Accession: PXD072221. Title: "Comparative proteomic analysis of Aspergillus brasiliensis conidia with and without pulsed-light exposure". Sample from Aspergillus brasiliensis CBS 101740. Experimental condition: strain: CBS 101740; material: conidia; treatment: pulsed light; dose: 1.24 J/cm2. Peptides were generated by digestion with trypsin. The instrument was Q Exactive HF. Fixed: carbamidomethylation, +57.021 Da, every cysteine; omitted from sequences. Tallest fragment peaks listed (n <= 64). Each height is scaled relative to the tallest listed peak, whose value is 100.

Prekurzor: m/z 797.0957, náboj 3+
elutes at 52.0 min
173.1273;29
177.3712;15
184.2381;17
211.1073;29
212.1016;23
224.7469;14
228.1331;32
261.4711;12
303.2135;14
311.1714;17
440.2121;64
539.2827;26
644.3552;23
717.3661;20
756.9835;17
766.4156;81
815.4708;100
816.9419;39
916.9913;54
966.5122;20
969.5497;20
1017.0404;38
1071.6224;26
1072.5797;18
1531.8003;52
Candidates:
#1 [+42.0106]-SVQTVSITPFTDQKPGTSGLRK	probable
Molecular formula: C104H173N29O35; Theoretical neutral mass: 2388.2649 Da; Mass error: +0.2 ppm; Bond coverage: 9 of 21; Protein match: Phosphoglucomutase (ASPBRDRAFT_26569, A0A1L9UWS2); Species: Aspergillus brasiliensis; Order taken from the database: S1-Q3, S6-I7, P9-F10, T11-D12, Q13-K14, P15-L20, R21-K22
Fragment matches: 211.11 = b(2)-H2O, 228.13 = internal VQ, 303.21 = y(2), 440.21 = b(4)-H2O, 539.28 = b(5)-H2O, 644.36 = y(12)²⁺, 766.42 = y(14)²⁺, 815.47 = y(8), 816.94 = y(15)²⁺, 916.99 = y(17)²⁺, 966.51 = y(18)²⁺, 1017.04 = y(19)²⁺, 1071.62 = y(10), 1072.58 = y(20)-NH3²⁺, 1531.80 = y(14)